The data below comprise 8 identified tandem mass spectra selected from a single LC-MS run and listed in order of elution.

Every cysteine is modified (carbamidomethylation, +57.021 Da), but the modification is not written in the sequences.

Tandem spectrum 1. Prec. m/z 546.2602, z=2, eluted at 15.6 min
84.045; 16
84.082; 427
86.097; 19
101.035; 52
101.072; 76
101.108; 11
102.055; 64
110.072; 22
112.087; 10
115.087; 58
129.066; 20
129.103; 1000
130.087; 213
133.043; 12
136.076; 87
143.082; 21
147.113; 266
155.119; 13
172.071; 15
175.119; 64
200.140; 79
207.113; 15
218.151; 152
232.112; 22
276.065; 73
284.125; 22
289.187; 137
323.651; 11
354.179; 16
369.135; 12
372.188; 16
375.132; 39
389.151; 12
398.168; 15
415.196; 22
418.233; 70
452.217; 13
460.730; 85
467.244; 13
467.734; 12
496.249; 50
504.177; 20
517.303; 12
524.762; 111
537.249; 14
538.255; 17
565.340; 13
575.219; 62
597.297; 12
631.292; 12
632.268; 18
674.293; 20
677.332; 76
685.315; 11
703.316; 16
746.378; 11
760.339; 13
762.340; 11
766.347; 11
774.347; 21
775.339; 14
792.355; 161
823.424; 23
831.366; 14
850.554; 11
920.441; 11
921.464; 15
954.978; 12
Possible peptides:
1) (+43.01)-GAKDCVEAAK - 0.99
Molecular formula: C43H74N14O17S; Matched intensity: 77%; Precursor neutral mass: 1090.506 Da
Ion assignments:
imm. E-H2O: 84.045
imm. K-NH3: 84.082
b1: 101.035
imm. K: 101.108
imm. E: 102.055
y1-H2O: 129.103
y1-NH3: 130.087
imm. C(cam): 133.043
y1: 147.113
b2: 172.071
y2-H2O: 200.140
y2: 218.151
y3: 289.187
internal DCV: 375.132
internal CVE: 389.151
b4-NH3: 398.168
b4: 415.196
y4: 418.233
y8-NH3 2+: 452.217
y8 2+: 460.730
y9 2+: 496.249
internal DCVE: 504.177
y5: 517.303
precursor-H2O 2+: 537.249
b5: 575.219
b6: 674.293
y6: 677.332
y7-H2O: 774.347
y7-NH3: 775.339
y7: 792.355
y8: 920.441

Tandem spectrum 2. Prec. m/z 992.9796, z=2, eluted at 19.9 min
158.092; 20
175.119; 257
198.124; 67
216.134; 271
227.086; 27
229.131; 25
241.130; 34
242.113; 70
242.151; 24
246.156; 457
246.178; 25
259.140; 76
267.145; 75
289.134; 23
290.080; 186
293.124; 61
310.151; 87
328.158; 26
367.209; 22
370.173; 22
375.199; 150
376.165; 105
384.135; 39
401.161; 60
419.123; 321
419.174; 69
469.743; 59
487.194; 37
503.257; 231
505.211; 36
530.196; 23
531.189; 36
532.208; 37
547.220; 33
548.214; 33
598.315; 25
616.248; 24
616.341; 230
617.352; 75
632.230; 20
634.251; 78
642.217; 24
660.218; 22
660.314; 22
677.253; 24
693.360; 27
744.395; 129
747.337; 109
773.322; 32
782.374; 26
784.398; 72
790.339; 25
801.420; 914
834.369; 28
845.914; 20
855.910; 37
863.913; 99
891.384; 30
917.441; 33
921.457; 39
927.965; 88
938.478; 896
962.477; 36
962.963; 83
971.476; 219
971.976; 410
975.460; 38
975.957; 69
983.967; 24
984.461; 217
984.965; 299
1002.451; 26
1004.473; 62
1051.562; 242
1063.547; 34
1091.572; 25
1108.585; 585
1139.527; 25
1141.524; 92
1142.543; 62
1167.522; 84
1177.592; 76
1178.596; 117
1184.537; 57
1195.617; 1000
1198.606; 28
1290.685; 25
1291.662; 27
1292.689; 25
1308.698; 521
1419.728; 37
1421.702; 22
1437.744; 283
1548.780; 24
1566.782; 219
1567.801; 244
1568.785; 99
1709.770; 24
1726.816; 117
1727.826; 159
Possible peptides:
1) (+43.01)-SKCEELSGLHGQLQEAR - 0.99
Molecular formula: C80H133N27O30S; Matched intensity: 72%; Precursor neutral mass: 1983.945 Da
Ion assignments:
y1-NH3: 158.092
y1: 175.119
y2-NH3: 229.131
b2-H2O: 241.130
b2-NH3: 242.113
internal QL: 242.151
y2: 246.156
b2: 259.140
internal KC: 289.134
internal CE: 290.080
y3: 375.199
b3-H2O: 401.161
internal CEE: 419.123
b3: 419.174
y8 2+: 469.743
y4: 503.257
b4-NH3: 531.189
internal CEEL: 532.208
internal KCEE: 547.220
b4: 548.214
y11 2+: 598.315
y5: 616.341
b5: 677.253
y6: 744.395
y7-NH3: 784.398
b6: 790.339
y7: 801.420
y15 2+: 863.913
y8-NH3: 921.457
y16 2+: 927.965
y8: 938.478
precursor-H2O 2+: 983.967
precursor-NH3 2+: 984.461
precursor-NH3 2+ 13C: 984.965
y9: 1051.562
y10: 1108.585
y11-NH3: 1178.596
b10: 1184.537
y11: 1195.617
y12-H2O: 1290.685
y12: 1308.698
y13-H2O: 1419.728
y13: 1437.744
y14-H2O: 1548.780
y14: 1566.782
y15: 1726.816
y15 13C: 1727.826

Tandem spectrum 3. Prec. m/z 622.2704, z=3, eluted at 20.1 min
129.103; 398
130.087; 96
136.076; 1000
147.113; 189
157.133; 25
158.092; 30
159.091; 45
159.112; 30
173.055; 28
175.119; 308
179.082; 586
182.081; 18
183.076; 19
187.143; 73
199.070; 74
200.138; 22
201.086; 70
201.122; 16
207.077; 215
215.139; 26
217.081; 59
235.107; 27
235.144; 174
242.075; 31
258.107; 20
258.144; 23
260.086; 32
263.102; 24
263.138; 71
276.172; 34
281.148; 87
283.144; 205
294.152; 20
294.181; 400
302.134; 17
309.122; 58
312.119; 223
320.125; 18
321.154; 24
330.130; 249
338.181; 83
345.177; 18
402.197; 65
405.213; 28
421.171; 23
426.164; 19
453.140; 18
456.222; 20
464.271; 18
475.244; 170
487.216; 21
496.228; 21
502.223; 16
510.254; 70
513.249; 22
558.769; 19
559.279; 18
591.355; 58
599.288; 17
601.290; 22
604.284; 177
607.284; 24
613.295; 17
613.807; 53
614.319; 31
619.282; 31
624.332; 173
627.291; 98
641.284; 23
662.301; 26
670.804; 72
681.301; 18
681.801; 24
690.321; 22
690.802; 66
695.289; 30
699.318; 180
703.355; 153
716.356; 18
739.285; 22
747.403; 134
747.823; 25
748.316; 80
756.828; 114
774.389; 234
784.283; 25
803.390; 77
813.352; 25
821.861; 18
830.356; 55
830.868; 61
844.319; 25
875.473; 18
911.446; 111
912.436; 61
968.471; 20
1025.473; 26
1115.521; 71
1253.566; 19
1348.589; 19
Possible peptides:
1) (+42.01)-YFDGSGGNNHAVEHYR - 0.99
Molecular formula: C81H109N25O27; Matched intensity: 39%; Precursor neutral mass: 1863.789 Da
Ion assignments:
imm. Y: 136.076
y1-NH3: 158.092
y1: 175.119
internal DGS-H2O: 242.075
internal DGS: 260.086
internal FDG: 320.125
y2-NH3: 321.154
y2: 338.181
y7 2+: 456.222
y3: 475.244
y8 2+: 513.249
y4: 604.284
y11 2+: 627.291
y12-NH3 2+: 662.301
y12 2+: 670.804
y13-H2O 2+: 690.321
y13-NH3 2+: 690.802
y13 2+: 699.318
y5: 703.355
y14-H2O 2+: 747.823
y14-NH3 2+: 748.316
y14 2+: 756.828
y6: 774.389
y15-NH3 2+: 821.861
y15 2+: 830.356
y7: 911.446
y8: 1025.473
y11: 1253.566

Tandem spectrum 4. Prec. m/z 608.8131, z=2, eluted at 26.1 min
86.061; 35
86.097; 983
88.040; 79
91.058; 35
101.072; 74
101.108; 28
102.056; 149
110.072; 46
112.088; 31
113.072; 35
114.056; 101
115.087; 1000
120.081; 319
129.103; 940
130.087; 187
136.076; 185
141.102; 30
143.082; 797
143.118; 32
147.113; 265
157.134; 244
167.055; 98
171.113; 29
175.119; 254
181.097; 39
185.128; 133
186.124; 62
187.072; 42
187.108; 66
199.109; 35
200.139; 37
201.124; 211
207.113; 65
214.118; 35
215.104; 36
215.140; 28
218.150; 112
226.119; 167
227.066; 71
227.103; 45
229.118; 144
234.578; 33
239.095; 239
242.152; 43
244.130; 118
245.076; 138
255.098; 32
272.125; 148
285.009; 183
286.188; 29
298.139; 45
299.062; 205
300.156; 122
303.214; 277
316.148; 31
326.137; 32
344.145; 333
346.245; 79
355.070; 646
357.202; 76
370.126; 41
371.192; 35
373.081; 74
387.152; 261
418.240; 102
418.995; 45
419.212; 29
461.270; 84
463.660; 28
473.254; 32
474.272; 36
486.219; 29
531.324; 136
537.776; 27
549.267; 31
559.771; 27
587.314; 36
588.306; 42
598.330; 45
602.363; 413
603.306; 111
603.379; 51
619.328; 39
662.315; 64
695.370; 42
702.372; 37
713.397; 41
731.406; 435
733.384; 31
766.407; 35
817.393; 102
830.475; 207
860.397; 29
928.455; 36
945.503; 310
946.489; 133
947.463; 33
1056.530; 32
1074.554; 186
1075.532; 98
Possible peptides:
1) (+43.01)-VEDVEALDRK - 0.99
Molecular formula: C50H85N15O20; Matched intensity: 64%; Precursor neutral mass: 1215.612 Da
Ion assignments:
imm. L/I: 86.097
imm. D: 88.040
imm. K: 101.108
imm. E: 102.056
imm. R-NH3: 112.088
a1: 115.087
y1-H2O: 129.103
y1-NH3: 130.087
b1: 143.082
y1: 147.113
internal AL-CO: 157.134
internal AL: 185.128
internal DV-CO: 187.108
internal VE-CO: 201.124
internal DV: 215.104
internal ED-H2O: 227.066
internal VE: 229.118
a2: 244.130
internal ED: 245.076
b2: 272.125
y2-NH3: 286.188
internal VEA: 300.156
y2: 303.214
internal EDV-H2O: 326.137
internal EDV: 344.145
y6-H2O 2+: 357.202
b3: 387.152
y3: 418.240
y8 2+: 473.254
b4: 486.219
y4: 531.324
y9 2+: 537.776
y5: 602.363
y6-H2O: 713.397
y6: 731.406
y7: 830.475
y8: 945.503
y9-H2O: 1056.530
y9: 1074.554

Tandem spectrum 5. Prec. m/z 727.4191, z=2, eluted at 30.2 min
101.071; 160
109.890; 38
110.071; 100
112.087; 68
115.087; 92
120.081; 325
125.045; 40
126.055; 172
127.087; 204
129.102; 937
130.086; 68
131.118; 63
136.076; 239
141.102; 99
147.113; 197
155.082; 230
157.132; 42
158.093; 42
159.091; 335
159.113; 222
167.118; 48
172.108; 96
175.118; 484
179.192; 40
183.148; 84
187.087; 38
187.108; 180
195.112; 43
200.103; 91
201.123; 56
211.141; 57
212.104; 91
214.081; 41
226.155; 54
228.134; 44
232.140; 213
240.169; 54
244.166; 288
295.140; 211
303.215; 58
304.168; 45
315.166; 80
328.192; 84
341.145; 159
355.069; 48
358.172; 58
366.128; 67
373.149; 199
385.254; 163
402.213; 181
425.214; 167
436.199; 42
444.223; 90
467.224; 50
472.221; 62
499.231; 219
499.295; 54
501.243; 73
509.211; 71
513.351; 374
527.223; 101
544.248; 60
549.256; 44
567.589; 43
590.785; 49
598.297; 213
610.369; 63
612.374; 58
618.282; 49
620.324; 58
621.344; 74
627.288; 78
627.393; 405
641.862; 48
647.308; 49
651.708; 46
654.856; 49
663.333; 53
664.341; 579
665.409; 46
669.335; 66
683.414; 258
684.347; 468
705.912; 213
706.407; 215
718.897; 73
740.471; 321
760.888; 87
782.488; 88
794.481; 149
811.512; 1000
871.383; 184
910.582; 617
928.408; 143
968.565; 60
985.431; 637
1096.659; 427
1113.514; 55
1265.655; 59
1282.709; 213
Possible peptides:
1) (+43.01)-KGEWVALNPLRK - 0.99
Molecular formula: C66H108N20O17; Matched intensity: 38%; Precursor neutral mass: 1452.824 Da
Ion assignments:
imm. R-NH3: 112.087
y1-H2O: 129.102
y1-NH3: 130.086
y1: 147.113
imm. W: 159.091
b1: 172.108
b2-NH3: 212.104
y2: 303.215
b3-NH3: 341.145
b3: 358.172
internal GEW: 373.149
internal GEWV: 472.221
y4: 513.351
b4-NH3: 527.223
b4: 544.248
y5-NH3: 610.369
y5: 627.393
y11 2+: 641.862
precursor-NH3 2+: 718.897
y6: 740.471
y7-NH3: 794.481
y7: 811.512
y8: 910.582
y9: 1096.659

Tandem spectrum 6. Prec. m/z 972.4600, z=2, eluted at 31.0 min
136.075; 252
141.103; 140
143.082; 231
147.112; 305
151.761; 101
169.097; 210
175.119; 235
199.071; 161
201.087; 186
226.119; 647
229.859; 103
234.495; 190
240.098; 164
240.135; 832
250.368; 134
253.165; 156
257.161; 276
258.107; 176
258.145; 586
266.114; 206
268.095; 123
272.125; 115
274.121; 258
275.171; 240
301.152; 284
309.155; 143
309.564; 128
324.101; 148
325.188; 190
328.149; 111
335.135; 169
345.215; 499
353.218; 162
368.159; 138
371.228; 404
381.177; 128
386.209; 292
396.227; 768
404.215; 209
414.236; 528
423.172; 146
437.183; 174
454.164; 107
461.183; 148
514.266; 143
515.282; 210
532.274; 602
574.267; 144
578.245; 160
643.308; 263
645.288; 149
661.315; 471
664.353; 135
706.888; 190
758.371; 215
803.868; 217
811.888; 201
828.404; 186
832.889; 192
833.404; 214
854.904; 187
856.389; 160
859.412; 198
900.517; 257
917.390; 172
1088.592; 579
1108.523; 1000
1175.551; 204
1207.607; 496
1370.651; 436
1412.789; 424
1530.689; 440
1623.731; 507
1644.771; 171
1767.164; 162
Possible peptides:
1) (+43.01)-EKLCYVGYNIEQEQK - 0.98
Molecular formula: C84H130N22O29S; Matched intensity: 41%; Precursor neutral mass: 1942.905 Da
Ion assignments:
imm. Y: 136.075
y1: 147.112
y2-H2O: 257.161
y2-NH3: 258.145
y2: 275.171
b2: 301.152
internal GYN: 335.135
y3-H2O: 386.209
b3-H2O: 396.227
y3: 404.215
b3: 414.236
internal CYV: 423.172
internal LCY: 437.183
y4-H2O: 514.266
y4: 532.274
b4: 574.267
y5-H2O: 643.308
y5: 661.315
y9: 1108.523
y10: 1207.607
y11: 1370.651
y12: 1530.689

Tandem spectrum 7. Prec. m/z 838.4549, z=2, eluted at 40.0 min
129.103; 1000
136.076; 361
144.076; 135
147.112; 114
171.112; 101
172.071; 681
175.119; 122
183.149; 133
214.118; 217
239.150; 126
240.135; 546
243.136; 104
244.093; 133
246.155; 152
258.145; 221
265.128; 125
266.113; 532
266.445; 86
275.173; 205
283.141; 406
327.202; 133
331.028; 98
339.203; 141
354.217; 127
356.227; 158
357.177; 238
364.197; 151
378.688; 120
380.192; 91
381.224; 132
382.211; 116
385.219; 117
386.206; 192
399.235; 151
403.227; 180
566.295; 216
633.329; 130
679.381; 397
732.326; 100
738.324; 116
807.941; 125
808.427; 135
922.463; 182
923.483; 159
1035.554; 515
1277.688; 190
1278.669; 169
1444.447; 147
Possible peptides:
1) (+43.01)-QKVEILNELYQQK - 0.99
Molecular formula: C74H122N20O24; Matched intensity: 60%; Precursor neutral mass: 1674.895 Da
Ion assignments:
y1-H2O: 129.103
imm. Y: 136.076
a1: 144.076
y1: 147.112
b1: 172.071
internal EI: 243.136
internal NE: 244.093
y2-NH3: 258.145
y2: 275.173
b2-NH3: 283.141
internal LNE: 357.177
b3-H2O: 381.224
b3-NH3: 382.211
y3-H2O: 385.219
y3-NH3: 386.206
b3: 399.235
y3: 403.227
y4: 566.295
y5: 679.381
y6: 808.427
y7: 922.463
y8: 1035.554
y10: 1277.688

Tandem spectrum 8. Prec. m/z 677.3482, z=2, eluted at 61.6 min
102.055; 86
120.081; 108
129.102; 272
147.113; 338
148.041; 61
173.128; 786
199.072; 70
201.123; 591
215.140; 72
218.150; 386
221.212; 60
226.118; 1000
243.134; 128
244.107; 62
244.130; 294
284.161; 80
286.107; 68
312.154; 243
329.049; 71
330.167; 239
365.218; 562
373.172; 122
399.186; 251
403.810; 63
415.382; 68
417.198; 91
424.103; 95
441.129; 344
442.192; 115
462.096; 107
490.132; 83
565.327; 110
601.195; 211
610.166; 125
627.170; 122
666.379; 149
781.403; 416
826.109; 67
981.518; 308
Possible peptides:
1) (+43.01)-SLESLDTSLFAK - 0.99
Molecular formula: C59H96N14O22; Matched intensity: 67%; Precursor neutral mass: 1352.682 Da
Ion assignments:
imm. E: 102.055
imm. F: 120.081
y1-H2O: 129.102
y1: 147.113
y2-NH3: 201.123
internal LE-CO: 215.140
y2: 218.150
b2-H2O: 226.118
internal LE: 243.134
b2: 244.130
internal LES-H2O: 312.154
internal LES: 330.167
y3: 365.218
b3: 373.172
internal SLDT: 417.198
b4-H2O: 442.192
y5: 565.327
y6: 666.379
y7: 781.403
y9: 981.518

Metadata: The sample material stems from Homo sapiens. Experimental condition: material: lung tissue; clinical group: lung squamous cell carcinoma tumor; method: label-free LC-MS/MS, Q Exactive, basic reversed-phase fractionation; fraction: bRPLC fraction 08. The proteins underwent trypsin digestion. The spectra were recorded with HCD fragmentation.